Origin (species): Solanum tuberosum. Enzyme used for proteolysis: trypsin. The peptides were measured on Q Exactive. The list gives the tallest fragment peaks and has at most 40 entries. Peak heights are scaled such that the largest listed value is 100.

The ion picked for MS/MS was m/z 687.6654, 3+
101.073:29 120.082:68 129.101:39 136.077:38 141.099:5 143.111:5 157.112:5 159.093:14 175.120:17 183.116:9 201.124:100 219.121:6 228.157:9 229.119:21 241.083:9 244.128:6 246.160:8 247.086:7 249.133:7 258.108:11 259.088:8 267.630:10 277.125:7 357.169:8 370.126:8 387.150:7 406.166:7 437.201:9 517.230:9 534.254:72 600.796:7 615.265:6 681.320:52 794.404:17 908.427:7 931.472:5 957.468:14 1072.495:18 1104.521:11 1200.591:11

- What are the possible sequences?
  DLQEEFVKDYIFPC(+45.99)LR
Confidence: near certain

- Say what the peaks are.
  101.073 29 unknown
120.082 68 imm(F)
129.101 39 unknown
136.077 38 imm(Y)
141.099 5 unknown
143.111 5 unknown
157.112 5 unknown
159.093 14 unknown
175.120 17 y1
183.116 9 unknown
201.124 100 a2
219.121 6 unknown
228.157 9 unknown
229.119 21 b2
241.083 9 unknown
244.128 6 internal KD
246.160 8 unknown
247.086 7 unknown
249.133 7 unknown
258.108 11 internal QE
259.088 8 unknown
267.630 10 y4^2
277.125 7 unknown
357.169 8 unknown
370.126 8 unknown
387.150 7 internal QEE
406.166 7 unknown
437.201 9 y3
517.230 9 y4-NH3
534.254 72 y4
600.796 7 y9^2
615.265 6 b5
681.320 52 y5
794.404 17 y6
908.427 7 y14-NH3^2
931.472 5 unknown
957.468 14 y7
1072.495 18 y8
1104.521 11 b9
1200.591 11 y9

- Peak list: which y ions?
  y1, y3, y4, y5, y6, y7, y8 and y9.

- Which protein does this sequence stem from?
  argininosuccinate synthase (KY290_023849, A0ABQ7UQR1), residues 157 to 172; the same sequence is also encoded elsewhere (other genes: 1).

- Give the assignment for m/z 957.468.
  m/z 957.468 is labelled y7, which refers to the last 7 residues (YIFPCLR), charge 1+.

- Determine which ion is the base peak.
  You are looking at a2 at m/z 201.124, which corresponds to the first 2 residues (DL), charge 1+, minus CO.